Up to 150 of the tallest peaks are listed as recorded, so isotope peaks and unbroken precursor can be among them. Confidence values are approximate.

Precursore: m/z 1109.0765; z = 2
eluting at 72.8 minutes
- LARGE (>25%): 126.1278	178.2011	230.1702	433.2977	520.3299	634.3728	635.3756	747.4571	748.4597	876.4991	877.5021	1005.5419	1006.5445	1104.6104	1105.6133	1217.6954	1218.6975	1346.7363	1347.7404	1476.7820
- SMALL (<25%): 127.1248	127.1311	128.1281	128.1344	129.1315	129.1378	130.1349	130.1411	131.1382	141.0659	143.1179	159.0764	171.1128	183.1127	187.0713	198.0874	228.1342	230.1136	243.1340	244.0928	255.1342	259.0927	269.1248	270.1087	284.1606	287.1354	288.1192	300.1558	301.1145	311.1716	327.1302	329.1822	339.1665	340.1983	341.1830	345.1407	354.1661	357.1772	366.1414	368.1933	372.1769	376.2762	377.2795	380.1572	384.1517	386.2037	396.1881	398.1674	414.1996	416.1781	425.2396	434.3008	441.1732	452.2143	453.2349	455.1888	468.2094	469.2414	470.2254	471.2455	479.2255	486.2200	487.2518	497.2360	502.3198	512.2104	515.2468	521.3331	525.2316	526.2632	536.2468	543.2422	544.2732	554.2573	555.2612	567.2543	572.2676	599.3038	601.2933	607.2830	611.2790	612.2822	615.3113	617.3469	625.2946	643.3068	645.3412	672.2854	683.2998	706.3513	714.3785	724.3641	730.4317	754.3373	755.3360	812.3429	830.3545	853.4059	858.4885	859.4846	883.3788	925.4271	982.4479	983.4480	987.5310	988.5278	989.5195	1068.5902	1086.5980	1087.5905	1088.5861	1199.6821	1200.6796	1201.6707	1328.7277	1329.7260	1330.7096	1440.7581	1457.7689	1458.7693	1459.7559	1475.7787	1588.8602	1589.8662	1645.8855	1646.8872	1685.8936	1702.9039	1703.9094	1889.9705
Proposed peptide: VAGTGEGGLEELVEELNSGK(tmt), 0.99
Mods: a TMT 6/10/11-plex tag on K20 | Monoisotopic mass: 2216.1375 Da | Mass error: +0.4 ppm | Matched intensity: 82% | Protein match: Drebrin-like protein (Dbnl, Q62418) | Organism: Mus musculus | Measured neutral mass: 2216.138 Da | Residues whose order the peaks leave open: V1-A2
Explained peaks: [(126.1278, "reporter"), (127.1248, "reporter"), (127.1311, "reporter"), (128.1281, "reporter"), (128.1344, "reporter"), (129.1315, "reporter"), (129.1378, "reporter"), (130.1349, "reporter"), (130.1411, "reporter"), (131.1382, "reporter"), (141.0659, "int(GT-H2O)"), (143.1179, "a(2)"), (159.0764, "int(GT)"), (171.1128, "b(2)"), (187.0713, "int(GE)"), (228.1342, "b(3)"), (230.1136, "int(AGT)"), (230.1702, "intact tag"), (243.1340, "int(LE)"), (244.0928, "int(GEG)"), (259.0927, "int(EE)"), (270.1087, "int(TGE-H2O)"), (287.1354, "int(AGTG)"), (288.1192, "int(TGE)"), (300.1558, "int(GLE)"), (301.1145, "int(GEGG)"), (311.1716, "b(4)-H2O"), (329.1822, "b(4)"), (339.1665, "int(ELN-H2O)"), (345.1407, "int(GTGE)"), (354.1661, "int(LEE-H2O)"), (357.1772, "int(ELN)"), (368.1933, "b(5)-H2O"), (372.1769, "int(LEE)"), (376.2762, "y(1)"), (377.2795, "y(1) isotope"), (386.2037, "b(5)"), (433.2977, "y(2)"), (434.3008, "y(2) isotope"), (471.2455, "int(EELV)"), (486.2200, "int(EELN)"), (487.2518, "a(6)"), (497.2360, "b(6)-H2O"), (502.3198, "y(3)-H2O"), (515.2468, "b(6)"), (520.3299, "y(3)"), (521.3331, "y(3) isotope"), (544.2732, "a(7)"), (554.2573, "b(7)-H2O"), (555.2612, "b(7)-H2O isotope"), (572.2676, "b(7)"), (611.2790, "b(8)-H2O"), (612.2822, "b(8)-H2O isotope"), (617.3469, "y(4)-NH3"), (634.3728, "y(4)"), (635.3756, "y(4) isotope"), (724.3641, "b(9)-H2O"), (730.4317, "y(5)-NH3"), (747.4571, "y(5)"), (748.4597, "y(5) isotope"), (853.4059, "b(10)-H2O"), (858.4885, "y(6)-H2O"), (859.4846, "y(6)-H2O isotope"), (876.4991, "y(6)"), (877.5021, "y(6) isotope"), (982.4479, "b(11)-H2O"), (983.4480, "b(11)-H2O isotope"), (987.5310, "y(7)-H2O"), (988.5278, "y(7)-H2O isotope"), (1005.5419, "y(7)"), (1006.5445, "y(7) isotope"), (1086.5980, "y(8)-H2O"), (1087.5905, "y(8)-NH3"), (1088.5861, "y(8)-NH3 isotope"), (1104.6104, "y(8)"), (1105.6133, "y(8) isotope"), (1199.6821, "y(9)-H2O"), (1217.6954, "y(9)"), (1218.6975, "y(9) isotope"), (1328.7277, "y(10)-H2O"), (1346.7363, "y(10)"), (1347.7404, "y(10) isotope"), (1457.7689, "y(11)-H2O"), (1475.7787, "y(11)"), (1476.7820, "y(11) isotope"), (1588.8602, "y(12)"), (1645.8855, "y(13)"), (1685.8936, "y(14)-NH3"), (1702.9039, "y(14)")]

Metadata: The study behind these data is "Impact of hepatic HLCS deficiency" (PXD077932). The specimen is from Mus musculus. The sample: run type: fraction series; material: liver; genotype: Hlcs floxed; time: 24 h fasted; tmt mix: eGFP-injected control and iCre-injected Hlcs liver knockout; fraction: 19. The protease used was trypsin. Tandem mass spectra were obtained on Orbitrap Fusion Lumos by means of HCD fragmentation.